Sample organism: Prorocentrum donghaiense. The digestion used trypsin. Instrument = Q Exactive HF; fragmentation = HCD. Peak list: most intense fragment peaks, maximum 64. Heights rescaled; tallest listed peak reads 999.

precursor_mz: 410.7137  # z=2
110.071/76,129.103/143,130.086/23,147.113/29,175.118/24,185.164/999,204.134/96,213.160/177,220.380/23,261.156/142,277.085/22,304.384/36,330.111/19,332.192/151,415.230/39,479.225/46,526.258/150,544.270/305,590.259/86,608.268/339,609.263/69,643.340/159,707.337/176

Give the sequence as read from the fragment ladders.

The neutral mass is 819.413 Da for the 2+ precursor at m/z 410.7137.

The y-ion series, read from the C-terminus, with a start of 19.018 (water plus a proton):
y1 147.113: +128.095 = K
y2 204.134: +57.021 = G
y3 261.156: +57.022 = G
y4 332.192: +71.036 = A
y5 479.225: +147.033 = M(+15.99)
y6 608.268: +129.043 = E
y7 707.337: +99.069 = V
The last y ion falls 113.08 short of MH+, which corresponds to L/I

Calculated mass 819.416 Da; matched peptide LVEM(+15.99)AGGK. The ladders do not distinguish L from I.

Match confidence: confident, 99%
Ions assigned:
- 147.113: y1+ +K
- 204.134: y2+ +G
- 261.156: y3+ +G
- 332.192: y4+ +A
- 479.225: y5+ +M(+15.99)
- 608.268: y6+ +E
- 707.337: y7+ +V
- 213.160: b2+ +LV
- 129.103: y1-H2O+
- 130.086: y1-NH3+
- 415.230: y5-CH4SO+
- 544.270: y6-CH4SO+
- 590.259: y6-H2O+
- 643.340: y7-CH4SO+
- 185.164: a2+
- 277.085: int EM(+15.99)